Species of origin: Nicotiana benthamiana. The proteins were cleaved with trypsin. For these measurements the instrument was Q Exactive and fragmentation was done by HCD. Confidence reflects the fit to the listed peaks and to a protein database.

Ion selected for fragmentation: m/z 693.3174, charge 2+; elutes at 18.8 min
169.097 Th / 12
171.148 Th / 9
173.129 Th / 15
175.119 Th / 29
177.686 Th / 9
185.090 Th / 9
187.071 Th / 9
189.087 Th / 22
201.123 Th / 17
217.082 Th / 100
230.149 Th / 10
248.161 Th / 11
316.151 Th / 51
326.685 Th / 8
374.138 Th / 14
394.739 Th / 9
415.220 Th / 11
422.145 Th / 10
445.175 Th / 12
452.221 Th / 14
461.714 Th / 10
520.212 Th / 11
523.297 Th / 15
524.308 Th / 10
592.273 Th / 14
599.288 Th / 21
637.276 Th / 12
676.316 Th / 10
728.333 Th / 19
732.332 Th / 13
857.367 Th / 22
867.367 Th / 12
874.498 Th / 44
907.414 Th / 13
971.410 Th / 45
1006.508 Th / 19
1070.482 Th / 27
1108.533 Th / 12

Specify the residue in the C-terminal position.
Lysine (K).

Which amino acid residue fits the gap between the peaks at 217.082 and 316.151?
Gap: 99.069 | Match: valine (V) | Residue mass: 99.068

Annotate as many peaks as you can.
189.087 a2
217.082 b2
316.151 b3
415.220 b4
452.221 y4
599.288 y5
728.333 y6
857.367 y7
907.414 y8-CH4SO
971.410 y8
1070.482 y9

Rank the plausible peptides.
1. SEVVNEEFAM[+15.9949]SK: almost certain

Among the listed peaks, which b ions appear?
b2, b3 and b4.

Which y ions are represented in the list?
y4, y5, y6, y7, y8 and y9.

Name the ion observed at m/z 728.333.
Peak m/z 728.333 -> y6: the last 6 residues (EFAMSK), charge 1+.